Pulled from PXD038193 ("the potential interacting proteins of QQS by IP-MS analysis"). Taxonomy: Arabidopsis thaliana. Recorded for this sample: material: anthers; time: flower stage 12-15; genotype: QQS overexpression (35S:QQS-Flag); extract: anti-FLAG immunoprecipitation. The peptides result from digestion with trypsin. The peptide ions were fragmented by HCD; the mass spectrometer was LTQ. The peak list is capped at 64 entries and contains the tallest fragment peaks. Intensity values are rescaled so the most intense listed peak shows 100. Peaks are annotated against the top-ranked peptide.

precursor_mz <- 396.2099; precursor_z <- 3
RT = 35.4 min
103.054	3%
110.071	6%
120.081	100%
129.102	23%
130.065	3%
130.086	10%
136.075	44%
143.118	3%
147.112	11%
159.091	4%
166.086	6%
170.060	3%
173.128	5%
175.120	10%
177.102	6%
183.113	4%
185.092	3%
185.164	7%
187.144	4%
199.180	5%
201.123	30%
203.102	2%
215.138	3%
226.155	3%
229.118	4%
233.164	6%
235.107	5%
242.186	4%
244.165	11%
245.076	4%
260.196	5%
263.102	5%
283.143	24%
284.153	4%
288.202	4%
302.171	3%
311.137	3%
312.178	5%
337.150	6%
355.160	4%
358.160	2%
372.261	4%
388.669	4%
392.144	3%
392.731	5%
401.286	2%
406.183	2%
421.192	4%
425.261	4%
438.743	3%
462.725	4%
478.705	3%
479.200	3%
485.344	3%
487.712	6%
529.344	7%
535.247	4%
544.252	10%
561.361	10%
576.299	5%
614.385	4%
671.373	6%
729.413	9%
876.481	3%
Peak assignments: 147.112: y1, 244.165: y2, 372.261: y3, 485.344: y4, 614.385: y5, 729.413: y6, 876.481: y7, 438.743: y7++, 311.137: b2, 129.102: y1-H2O, 130.086: y1-NH3, 226.155: y2-H2O, 283.143: a2, 235.107: int FD-CO, 242.186: int LK, 245.076: int DE, 263.102: int FD, 358.160: int DEL, 392.144: int FDE, 120.081: imm(F), 136.075: imm(Y)
Leading candidate: FYFDELKPK (0.99)
Mods: none; Calculated monoisotopic mass: 1185.6070 Da; Explained intensity: 55%; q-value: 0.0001; Measured neutral mass: 1185.608 Da